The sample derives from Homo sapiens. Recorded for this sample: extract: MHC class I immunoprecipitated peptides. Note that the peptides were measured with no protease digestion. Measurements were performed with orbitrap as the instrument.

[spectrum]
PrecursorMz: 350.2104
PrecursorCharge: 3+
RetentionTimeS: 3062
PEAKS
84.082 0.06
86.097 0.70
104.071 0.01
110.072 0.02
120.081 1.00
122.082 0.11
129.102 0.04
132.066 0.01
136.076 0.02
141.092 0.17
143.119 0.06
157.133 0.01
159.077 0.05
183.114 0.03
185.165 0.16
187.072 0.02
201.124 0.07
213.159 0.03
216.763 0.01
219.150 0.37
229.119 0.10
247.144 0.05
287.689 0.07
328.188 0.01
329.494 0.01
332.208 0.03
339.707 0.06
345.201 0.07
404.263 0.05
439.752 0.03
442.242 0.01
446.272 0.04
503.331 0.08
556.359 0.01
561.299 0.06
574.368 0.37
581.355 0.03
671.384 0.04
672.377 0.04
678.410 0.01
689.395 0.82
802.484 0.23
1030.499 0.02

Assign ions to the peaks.
ion	m/z
immonium K-NH3	84.082
immonium L/I	86.097
immonium F	120.081
y1-H2O	129.102
internal-DA-CO	159.077
internal-VI-CO	185.165
internal-DA	187.072
internal-ID-CO	201.124
internal-VI	213.159
a2	219.150
internal-ID	229.119
b2	247.144
y5^2	287.689
internal-VID	328.188
y6^2	345.201
y3	404.263
internal-DAVR	442.242
y4	503.331
y5-H2O	556.359
y5	574.368
y6-H2O	671.384
y6	689.395
y7	802.484

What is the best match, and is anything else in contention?
  FVIDAVRTK, probability 99%

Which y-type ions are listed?
y3, y4, y5, y6 and y7.

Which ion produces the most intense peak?
The peak at m/z 120.081 is immonium F: the immonium ion of phenylalanine.

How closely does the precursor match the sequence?
The computed m/z is 350.2098; the error is therefore +1.6 ppm.